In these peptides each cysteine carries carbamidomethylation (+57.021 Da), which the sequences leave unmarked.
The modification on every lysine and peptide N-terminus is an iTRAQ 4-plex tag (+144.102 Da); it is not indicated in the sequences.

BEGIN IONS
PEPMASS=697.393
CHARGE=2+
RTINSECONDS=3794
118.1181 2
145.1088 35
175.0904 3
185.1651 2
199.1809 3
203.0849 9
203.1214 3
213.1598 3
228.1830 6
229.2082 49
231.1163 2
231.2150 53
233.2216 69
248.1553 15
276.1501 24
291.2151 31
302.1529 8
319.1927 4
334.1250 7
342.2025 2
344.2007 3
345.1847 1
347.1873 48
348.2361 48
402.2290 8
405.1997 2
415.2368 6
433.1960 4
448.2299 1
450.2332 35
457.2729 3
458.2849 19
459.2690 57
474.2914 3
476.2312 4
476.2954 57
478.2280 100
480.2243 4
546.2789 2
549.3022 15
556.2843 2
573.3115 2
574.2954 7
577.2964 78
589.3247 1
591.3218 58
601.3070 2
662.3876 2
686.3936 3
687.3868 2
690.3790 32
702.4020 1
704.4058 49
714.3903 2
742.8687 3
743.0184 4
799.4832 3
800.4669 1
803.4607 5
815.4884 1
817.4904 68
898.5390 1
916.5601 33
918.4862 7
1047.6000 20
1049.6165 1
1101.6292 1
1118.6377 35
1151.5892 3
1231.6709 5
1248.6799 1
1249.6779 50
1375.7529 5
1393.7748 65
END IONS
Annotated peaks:
b3 478.2280
b4 577.2964
y6 817.4904
precursor 1393.7748
y4 591.3218
y3 476.2954
y3-17 459.2690
y5 704.4058
y2 348.2361
b2 347.1873
a3 450.2332
whole tag 145.1088
y9 1118.6377
y7 916.5601
b5 690.3790
y1 291.2151
b1 276.1501
y8 1047.6000
y3-18 458.2849
a4 549.3022
a1 248.1553
internal AM 203.0849
internal AMV 302.1529
b7 918.4862
y4-17 574.2954
internal AMVL 415.2368
b6 803.4607
a2 319.1927
y5-18 686.3936
internal VL 213.1598
internal MV-28 203.1214
y6-18 799.4832
internal AM-28 175.0904
internal MVL 344.2007
internal MV 231.1163
internal VL-28 185.1651
y4-18 573.3115
y5-17 687.3868
internal LID 342.2025
a5 662.3876
y6-17 800.4669
Proposed peptides:
1) MAMVLIDQGK (confidence 0.99)
Mods: only the fixed ones
Molecular formula: C55[13C]6H108N14[15N]2O16S2
Explained intensity: 77%
Bond coverage: 9 of 9
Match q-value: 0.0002
Order not shown by the fragments: none

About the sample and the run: Sample origin: Neisseria gonorrhoeae. Conditions of this sample: material: cells; medium: GC agar; time: 20 h growth; extract: whole-cell lysate, tryptic peptides; itraq channels: reference strain ATCC 49226 (114) and three cephalosporin-resistant clinical isolates (115, 116, 117). Proteins were proteolysed with trypsin. These spectra were measured on Q Exactive.